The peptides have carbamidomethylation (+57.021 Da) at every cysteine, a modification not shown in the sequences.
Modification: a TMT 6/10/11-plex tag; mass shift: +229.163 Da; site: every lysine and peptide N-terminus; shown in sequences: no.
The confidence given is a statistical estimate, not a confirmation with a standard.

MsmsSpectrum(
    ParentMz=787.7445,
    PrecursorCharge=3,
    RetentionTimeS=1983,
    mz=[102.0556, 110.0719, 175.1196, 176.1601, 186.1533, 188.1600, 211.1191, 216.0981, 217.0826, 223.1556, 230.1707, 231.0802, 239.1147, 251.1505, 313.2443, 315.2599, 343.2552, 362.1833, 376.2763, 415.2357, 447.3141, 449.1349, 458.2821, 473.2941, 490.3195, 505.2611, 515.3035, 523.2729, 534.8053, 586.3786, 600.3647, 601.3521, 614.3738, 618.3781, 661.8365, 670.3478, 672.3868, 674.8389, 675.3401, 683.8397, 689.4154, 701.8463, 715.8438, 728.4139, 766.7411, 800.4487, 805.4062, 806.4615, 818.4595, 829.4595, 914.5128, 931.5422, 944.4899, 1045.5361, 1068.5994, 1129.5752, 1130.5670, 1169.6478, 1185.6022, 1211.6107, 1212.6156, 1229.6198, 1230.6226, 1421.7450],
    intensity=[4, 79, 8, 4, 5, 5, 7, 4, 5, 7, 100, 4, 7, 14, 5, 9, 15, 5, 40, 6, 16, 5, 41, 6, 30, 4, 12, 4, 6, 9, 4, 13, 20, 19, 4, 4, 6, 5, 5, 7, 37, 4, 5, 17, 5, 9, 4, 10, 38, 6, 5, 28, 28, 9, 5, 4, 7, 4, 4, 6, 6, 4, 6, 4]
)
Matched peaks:
| m/z | ion |
|---|---|
| 376.28 | y1 +K |
| 490.32 | y2 +N |
| 618.38 | y3 +Q |
| 689.42 | y4 +A |
| 818.46 | y5 +E |
| 931.54 | y6 +L |
| 1068.60 | y7 +H |
| 534.81 | y7++ |
| 1169.65 | y8 +T |
| 343.26 | b1 +I |
| 458.28 | b2 +D |
| 515.30 | b3 +G |
| 614.37 | b4 +V |
| 728.41 | b5 +N |
| 829.46 | b6 +T |
| 944.49 | b7 +D |
| 1045.54 | b8 +T |
| 715.84 | b11++ +M(ox)TH |
| 473.29 | y2-NH3 |
| 600.36 | y3-H2O |
| 601.35 | y3-NH3 |
| 672.39 | y4-NH3 |
| 800.45 | y5-H2O |
| 914.51 | y6-NH3 |
| 1229.62 | b10-CH4SO |
| 315.26 | a1 |
| 586.38 | a4 |
| 211.12 | internal-TH-CO |
| 216.10 | internal-NT |
| 217.08 | internal-TD |
| 223.16 | internal-HL-CO |
| 239.11 | internal-TH |
| 251.15 | internal-HL |
| 102.06 | Imm-E |
| 110.07 | Imm-H |
| 230.17 | cleaved tag |
Candidates, best first: {"IDGVNTDTM(ox)THLEAQNK": "99%"}
Chemical formula: C93[13C]8H167N25[15N]2O35S
Monoisotopic mass: 2360.2048 Da
Bonds covered: 16 of 16
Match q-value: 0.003
Protein match: LIM domain-binding protein 3 (Ldb3, Q9JKS4)
Position in protein: 52-68
Species: Mus musculus
Measured neutral mass: 2360.212 Da
Termini: one end was not made by the enzyme

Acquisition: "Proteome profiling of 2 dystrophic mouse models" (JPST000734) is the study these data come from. Taxon: Mus musculus. Recorded for this sample: strain: C57BL/6 background; material: tibialis anterior muscle; health: mixed: healthy and Duchenne muscular dystrophy models; time: 80 weeks of age; multiplexed genotypes: wild type, mdx, mdx52 (3 mice each); fraction: IEF fraction 41. Proteins were proteolysed with trypsin. Fragmentation by HCD; spectra measured on Q Exactive.